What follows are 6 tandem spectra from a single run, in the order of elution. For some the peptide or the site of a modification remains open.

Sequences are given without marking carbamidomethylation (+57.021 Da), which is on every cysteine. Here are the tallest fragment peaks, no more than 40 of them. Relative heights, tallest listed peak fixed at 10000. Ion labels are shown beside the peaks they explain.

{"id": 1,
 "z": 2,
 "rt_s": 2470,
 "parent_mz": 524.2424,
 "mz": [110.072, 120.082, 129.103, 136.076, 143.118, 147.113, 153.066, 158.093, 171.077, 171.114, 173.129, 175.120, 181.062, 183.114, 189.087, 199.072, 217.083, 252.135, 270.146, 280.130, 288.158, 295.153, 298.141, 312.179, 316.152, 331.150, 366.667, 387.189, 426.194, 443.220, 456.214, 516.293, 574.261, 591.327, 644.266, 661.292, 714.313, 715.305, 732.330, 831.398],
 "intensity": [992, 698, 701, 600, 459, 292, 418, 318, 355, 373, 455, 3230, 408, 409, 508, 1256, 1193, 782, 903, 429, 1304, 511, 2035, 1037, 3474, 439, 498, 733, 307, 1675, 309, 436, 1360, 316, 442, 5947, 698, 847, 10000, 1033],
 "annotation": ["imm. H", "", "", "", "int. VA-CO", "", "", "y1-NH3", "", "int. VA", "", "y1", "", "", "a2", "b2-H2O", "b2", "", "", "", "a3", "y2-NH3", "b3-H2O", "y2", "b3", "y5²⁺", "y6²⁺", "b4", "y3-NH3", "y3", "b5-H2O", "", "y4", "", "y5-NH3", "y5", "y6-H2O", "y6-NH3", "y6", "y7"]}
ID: [+27.9949]-STVASMMHR
Probability correct: 0.90

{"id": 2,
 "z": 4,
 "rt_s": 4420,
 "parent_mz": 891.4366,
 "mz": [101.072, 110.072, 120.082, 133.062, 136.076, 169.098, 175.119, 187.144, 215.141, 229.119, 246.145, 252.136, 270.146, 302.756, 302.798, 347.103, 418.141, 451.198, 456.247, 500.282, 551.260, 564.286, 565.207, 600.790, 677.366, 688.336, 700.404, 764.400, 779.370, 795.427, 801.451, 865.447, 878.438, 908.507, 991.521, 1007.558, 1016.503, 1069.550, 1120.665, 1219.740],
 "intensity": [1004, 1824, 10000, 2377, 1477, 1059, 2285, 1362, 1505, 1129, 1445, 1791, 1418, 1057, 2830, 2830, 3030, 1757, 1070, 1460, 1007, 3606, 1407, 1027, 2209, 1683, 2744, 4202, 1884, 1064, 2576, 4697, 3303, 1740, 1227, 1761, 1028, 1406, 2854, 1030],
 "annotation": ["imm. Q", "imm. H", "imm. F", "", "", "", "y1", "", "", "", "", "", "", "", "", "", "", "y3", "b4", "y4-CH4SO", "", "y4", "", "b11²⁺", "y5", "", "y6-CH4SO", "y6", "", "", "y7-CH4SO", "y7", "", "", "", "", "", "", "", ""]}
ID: [+27.9949]-KLADQCTGLQGFLVFHSFGGGTGSGFTSLLM[+15.9949]ER
Probability correct: 0.35
Alternatives: another sequence or form (prob. 0.65)

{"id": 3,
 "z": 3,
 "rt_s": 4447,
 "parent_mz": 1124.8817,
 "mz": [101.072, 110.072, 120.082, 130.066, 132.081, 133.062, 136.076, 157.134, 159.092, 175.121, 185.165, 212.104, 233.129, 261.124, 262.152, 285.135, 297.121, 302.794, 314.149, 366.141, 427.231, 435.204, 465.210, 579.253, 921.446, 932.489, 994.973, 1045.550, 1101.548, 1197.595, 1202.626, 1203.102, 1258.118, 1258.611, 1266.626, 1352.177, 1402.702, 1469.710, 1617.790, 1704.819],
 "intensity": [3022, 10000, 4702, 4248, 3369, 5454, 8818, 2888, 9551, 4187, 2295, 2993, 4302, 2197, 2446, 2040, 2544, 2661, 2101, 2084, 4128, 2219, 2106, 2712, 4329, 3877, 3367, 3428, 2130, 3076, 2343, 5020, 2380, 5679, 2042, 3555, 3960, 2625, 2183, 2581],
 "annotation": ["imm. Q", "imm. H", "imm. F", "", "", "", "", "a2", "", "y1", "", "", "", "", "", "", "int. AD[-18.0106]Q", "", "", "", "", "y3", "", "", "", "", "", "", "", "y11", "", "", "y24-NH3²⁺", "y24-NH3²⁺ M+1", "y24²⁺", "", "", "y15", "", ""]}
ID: LAD[-18.0106]QCTGLQGFLVFHSFGGGTGSGFTSLLMER
Probability correct: 0.20
Alternatives: LADQCT[-18.0106]GLQGFLVFHSFGGGTGSGFTSLLMER (prob. 0.15); another sequence or form (prob. 0.65)
Positional isomers that this scan does not fully resolve.

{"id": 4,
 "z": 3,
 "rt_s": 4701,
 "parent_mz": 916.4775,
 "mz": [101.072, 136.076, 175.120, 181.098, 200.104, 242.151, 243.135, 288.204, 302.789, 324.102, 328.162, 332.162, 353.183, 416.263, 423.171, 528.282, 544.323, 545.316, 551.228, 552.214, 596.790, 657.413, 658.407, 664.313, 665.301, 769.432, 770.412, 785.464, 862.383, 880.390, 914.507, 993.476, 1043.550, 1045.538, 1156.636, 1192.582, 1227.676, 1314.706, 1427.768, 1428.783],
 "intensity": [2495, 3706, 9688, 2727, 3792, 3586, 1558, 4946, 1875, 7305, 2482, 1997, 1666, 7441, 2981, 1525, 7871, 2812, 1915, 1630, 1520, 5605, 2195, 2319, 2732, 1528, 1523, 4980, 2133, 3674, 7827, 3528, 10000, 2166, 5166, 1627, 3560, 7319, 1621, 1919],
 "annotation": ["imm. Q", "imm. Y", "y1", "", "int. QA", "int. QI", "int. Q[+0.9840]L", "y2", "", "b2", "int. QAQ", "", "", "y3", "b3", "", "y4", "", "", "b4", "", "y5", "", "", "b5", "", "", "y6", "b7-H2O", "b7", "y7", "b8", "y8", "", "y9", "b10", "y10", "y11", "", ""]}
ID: YCVQ[+0.9840]LSQIQAQISALEEQLQQIR
Probability correct: 0.55
Alternatives: YCVQLSQ[+0.9840]IQAQISALEEQLQQIR (prob. 0.40)
Positional isomers that this scan does not fully resolve.

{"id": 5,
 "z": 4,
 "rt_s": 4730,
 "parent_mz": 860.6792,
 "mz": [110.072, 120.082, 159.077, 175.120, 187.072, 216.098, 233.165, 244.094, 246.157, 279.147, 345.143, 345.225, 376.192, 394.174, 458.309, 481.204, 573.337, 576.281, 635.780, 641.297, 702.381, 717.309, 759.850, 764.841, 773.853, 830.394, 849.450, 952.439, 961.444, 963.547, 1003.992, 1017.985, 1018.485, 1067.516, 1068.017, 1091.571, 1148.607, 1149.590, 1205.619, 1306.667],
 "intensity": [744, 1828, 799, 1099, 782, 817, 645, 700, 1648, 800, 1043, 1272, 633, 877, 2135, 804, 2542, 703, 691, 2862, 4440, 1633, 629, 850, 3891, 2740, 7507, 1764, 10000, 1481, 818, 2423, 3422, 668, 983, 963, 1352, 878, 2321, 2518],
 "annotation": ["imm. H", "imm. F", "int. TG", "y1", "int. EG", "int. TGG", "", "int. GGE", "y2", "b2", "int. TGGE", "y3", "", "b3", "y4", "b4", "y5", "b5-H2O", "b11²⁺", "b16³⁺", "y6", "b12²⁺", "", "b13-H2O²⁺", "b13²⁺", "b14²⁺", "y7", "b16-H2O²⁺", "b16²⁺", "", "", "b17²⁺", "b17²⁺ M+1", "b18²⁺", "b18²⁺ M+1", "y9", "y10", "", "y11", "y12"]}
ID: [+27.9949]-LHDSISEEGHHYLIFDLVTGGELFEDIVAR
Probability correct: 0.85
Alternatives: another sequence or form (prob. 0.15)

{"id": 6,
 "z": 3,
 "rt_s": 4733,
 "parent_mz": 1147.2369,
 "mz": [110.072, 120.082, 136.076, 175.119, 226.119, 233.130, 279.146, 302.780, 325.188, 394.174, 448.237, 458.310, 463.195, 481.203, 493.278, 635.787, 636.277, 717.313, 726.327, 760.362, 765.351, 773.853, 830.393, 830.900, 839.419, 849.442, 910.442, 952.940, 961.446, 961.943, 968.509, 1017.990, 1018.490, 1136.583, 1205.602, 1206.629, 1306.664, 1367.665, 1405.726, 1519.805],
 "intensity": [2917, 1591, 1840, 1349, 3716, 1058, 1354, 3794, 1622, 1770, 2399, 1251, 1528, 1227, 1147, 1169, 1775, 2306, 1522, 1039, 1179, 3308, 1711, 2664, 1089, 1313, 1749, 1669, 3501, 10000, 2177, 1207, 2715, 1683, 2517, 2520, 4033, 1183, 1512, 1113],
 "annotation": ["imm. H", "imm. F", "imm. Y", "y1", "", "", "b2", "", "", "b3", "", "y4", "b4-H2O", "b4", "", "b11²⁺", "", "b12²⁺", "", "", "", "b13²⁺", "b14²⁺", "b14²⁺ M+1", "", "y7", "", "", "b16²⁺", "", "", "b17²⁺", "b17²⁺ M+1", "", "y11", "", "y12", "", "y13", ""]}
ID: [+27.9949]-LHDSISEEGHHYLIFDLVTGGELFEDIVAR
Probability correct: 0.35
Alternatives: another sequence or form (prob. 0.65)

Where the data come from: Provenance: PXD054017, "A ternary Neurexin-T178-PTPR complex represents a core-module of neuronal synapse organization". Species listed for the study: Mus musculus and Rattus norvegicus. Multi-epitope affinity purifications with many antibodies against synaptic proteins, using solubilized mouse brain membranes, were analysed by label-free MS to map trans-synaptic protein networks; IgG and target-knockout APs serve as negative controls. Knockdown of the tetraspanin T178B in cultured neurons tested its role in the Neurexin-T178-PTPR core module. For digestion, trypsin was used. The technique used to fragment the peptides was HCD.